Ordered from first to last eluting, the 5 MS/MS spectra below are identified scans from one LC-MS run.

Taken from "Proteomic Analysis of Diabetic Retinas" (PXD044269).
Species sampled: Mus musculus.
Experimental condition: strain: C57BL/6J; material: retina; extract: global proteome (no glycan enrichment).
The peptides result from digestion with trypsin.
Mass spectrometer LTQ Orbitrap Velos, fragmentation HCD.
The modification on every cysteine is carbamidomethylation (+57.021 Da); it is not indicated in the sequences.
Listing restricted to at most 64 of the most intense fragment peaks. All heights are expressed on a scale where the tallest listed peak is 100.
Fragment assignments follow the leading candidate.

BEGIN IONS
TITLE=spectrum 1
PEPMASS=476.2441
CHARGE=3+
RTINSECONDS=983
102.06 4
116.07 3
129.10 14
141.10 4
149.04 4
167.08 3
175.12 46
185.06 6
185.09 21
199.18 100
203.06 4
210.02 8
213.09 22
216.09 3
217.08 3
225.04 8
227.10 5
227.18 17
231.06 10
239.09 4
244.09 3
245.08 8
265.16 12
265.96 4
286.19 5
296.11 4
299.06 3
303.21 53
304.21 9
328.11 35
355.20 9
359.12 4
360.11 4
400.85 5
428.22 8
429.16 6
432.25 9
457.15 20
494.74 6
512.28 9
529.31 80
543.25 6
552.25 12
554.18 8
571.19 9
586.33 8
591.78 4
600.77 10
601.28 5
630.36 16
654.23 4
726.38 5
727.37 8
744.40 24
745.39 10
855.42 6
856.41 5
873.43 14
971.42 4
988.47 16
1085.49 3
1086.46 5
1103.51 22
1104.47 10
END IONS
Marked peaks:
175.12 → y1 +R
303.21 → y2 +K
432.25 → y3 +E
529.31 → y4 +P
265.16 → y4(2+)
630.36 → y5 +T
744.40 → y6 +N
873.43 → y7 +E
988.47 → y8 +D
494.74 → y8(2+)
552.25 → y9(2+) +D
600.77 → y10(2+) +P
400.85 → y10(3+)
227.18 → b2 +LL
286.19 → y2-NH3
512.28 → y4-NH3
726.38 → y6-H2O
727.37 → y6-NH3
855.42 → y7-H2O
856.41 → y7-NH3
428.22 → y7-H2O(2+)
1085.49 → y9-H2O
1086.46 → y9-NH3
543.25 → y9-H2O(2+)
591.78 → y10-H2O(2+)
199.18 → a2
185.09 → internal PD-CO
203.06 → internal DD-CO
213.09 → internal PD
217.08 → internal DE-CO
227.10 → internal PE
231.06 → internal DD
244.09 → internal EN
245.08 → internal DE
328.11 → internal PDD
355.20 → internal PEK
359.12 → internal DEN
457.15 → internal PDDE
571.19 → internal PDDEN
102.06 → E immonium
ID: LLPDDENTPEKR - very strong, 99%

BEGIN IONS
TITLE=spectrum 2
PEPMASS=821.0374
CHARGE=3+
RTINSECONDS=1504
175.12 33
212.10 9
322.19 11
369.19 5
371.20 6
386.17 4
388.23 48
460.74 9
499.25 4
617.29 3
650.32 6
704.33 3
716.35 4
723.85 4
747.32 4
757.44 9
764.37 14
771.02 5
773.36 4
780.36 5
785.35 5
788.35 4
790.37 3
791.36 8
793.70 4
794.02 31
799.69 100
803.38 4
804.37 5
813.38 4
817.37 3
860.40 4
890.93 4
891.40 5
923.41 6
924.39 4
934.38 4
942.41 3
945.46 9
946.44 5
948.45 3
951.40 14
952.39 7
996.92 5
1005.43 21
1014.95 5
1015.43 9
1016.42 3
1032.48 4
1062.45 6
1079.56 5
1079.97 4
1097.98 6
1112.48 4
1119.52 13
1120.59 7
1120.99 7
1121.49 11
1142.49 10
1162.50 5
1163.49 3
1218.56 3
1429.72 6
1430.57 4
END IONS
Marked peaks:
175.12 → y1 +R
388.23 → y3 +NV
650.32 → y5 +FD
764.37 → y6 +N
460.74 → y7(2+) +R
723.85 → y12(2+)
1014.95 → y17(2+)
371.20 → y3-NH3
1032.48 → y8-NH3
1119.52 → y9-NH3
369.19 → b3-CH4SO
704.33 → b6-CH4SO
951.40 → b8-CH4SO
ID: RM(ox)EFTSSCPNVSERNFDNVR - strong, 90%

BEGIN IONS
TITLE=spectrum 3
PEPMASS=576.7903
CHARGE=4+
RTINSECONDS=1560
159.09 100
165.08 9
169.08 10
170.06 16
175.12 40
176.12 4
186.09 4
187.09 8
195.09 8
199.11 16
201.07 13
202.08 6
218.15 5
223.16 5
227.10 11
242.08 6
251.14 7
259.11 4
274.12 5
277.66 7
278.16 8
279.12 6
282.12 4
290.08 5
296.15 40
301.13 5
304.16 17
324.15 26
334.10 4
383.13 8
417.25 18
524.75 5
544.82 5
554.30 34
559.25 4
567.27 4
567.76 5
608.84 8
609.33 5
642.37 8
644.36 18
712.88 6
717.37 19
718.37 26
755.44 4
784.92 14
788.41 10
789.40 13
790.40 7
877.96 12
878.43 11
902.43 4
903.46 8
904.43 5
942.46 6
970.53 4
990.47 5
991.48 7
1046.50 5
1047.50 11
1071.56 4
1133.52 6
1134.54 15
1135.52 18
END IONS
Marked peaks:
175.12 → y1 +R
544.82 → y9(2+)
608.84 → y10(2+) +Q
644.36 → y11(2+) +A
784.92 → y14(2+) +GSH
877.96 → y15(2+) +W
324.15 → b2 +HW
642.37 → y5-NH3
296.15 → a2
282.12 → internal GSH
159.09 → W immonium
176.12 → y1 isotope
ID: HWPEWGSHAQTSQIQSIRR - very strong, 99%

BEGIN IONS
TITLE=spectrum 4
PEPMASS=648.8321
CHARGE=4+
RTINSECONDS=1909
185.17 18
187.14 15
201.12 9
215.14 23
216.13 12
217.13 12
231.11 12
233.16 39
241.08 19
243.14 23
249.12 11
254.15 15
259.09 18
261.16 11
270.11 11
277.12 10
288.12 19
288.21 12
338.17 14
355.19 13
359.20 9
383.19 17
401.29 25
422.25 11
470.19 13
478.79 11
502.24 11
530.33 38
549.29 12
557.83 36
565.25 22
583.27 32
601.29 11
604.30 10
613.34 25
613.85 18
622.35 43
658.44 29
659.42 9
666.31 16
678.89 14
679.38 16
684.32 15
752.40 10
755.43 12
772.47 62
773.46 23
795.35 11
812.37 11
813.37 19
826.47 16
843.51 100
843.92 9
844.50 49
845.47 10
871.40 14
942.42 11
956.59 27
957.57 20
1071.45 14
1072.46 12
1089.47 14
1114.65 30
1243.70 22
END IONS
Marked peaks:
288.21 → y2 +LR
401.29 → y3 +I
530.33 → y4 +E
658.44 → y5 +K
772.47 → y6 +N
843.51 → y7 +A
422.25 → y7(2+)
956.59 → y8 +L
478.79 → y8(2+)
1114.65 → y10 +GT
557.83 → y10(2+)
1243.70 → y11 +E
622.35 → y11(2+)
678.89 → y12(2+) +I
601.29 → b5
1089.47 → b9
755.43 → y6-NH3
826.47 → y7-NH3
613.34 → y11-H2O(2+)
613.85 → y11-NH3(2+)
470.19 → b4-H2O
583.27 → b5-H2O
684.32 → b6-H2O
813.37 → b7-H2O
942.42 → b8-H2O
1071.45 → b9-H2O
666.31 → b11-H2O(2+)
187.14 → internal LT-CO
215.14 → internal LT
233.16 → internal FI-CO
241.08 → internal EE-H2O
249.12 → internal EF-CO
259.09 → internal EE
261.16 → internal FI
270.11 → internal EGT-H2O
277.12 → internal EF
288.12 → internal EGT
ID: EDDKLTEEEFIEGTLANKEILR - very strong, 99%

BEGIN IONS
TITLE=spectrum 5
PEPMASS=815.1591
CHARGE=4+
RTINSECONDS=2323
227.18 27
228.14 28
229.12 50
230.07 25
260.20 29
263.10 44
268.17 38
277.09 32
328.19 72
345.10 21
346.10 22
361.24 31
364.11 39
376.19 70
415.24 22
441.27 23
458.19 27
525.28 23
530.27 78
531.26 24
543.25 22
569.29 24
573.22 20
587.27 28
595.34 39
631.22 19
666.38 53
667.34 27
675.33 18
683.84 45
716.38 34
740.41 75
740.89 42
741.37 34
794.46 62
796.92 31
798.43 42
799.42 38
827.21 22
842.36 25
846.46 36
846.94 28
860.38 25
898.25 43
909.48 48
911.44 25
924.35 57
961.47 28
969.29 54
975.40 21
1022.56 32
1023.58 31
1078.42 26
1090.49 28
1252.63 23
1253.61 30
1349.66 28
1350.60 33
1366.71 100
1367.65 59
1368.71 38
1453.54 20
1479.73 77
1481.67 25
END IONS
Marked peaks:
260.20 → y2 +LK
361.24 → y3 +T
595.34 → y5 +YA
666.38 → y6 +A
794.46 → y7 +K
909.48 → y8 +D
1252.63 → y11 +DDL
1366.71 → y12 +N
683.84 → y12(2+)
1479.73 → y13 +I
796.92 → y14(2+) +I
846.46 → y15(2+) +V
364.11 → b3 +TDM(ox)
924.35 → b8
1078.42 → b10 +PG
415.24 → y4-NH3
1349.66 → y12-NH3
675.33 → y12-NH3(2+)
346.10 → b3-H2O
587.27 → b11-H2O(2+)
345.10 → internal NDD
441.27 → internal DLVI
ID: TDM(ox)ESSKEPGLFDLVIINDDLDKAYATLK - strong, 90%